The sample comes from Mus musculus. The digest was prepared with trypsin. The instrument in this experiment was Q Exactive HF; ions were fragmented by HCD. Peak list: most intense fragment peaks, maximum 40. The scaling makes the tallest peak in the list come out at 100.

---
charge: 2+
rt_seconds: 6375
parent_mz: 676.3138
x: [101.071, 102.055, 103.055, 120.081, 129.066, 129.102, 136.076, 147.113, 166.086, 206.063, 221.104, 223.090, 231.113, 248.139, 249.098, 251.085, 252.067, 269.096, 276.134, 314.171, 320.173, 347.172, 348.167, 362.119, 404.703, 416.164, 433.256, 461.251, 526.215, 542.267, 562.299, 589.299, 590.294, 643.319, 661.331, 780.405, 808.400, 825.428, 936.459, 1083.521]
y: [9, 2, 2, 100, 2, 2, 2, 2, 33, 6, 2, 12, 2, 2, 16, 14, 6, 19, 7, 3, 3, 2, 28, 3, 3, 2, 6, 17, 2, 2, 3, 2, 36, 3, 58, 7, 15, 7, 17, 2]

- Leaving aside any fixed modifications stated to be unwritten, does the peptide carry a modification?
  Yes, the peptide bears cyclisation to pyroglutamate on the N-terminus.

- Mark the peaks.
  166.086 y1; 269.096 y2; 416.164 y3; 249.098 b2; 348.167 b3; 461.251 b4; 590.294 b5; 661.331 b6; 808.400 b7; 404.703 b7^2; 936.459 b8; 1083.521 b9; 542.267 b9^2; 251.085 y2-18; 526.215 y4-18; 643.319 b6-18; 221.104 a2; 320.173 a3; 433.256 a4; 562.299 a5; 780.405 a7; 248.139 internal FQ-28; 276.134 internal FQ; 314.171 internal LEA; 347.172 internal AFQ; 101.071 imm Q; 102.055 imm E; 120.081 imm F

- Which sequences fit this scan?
  [-17.0265]-QHVLEAFQFCF
ID confidence: 99%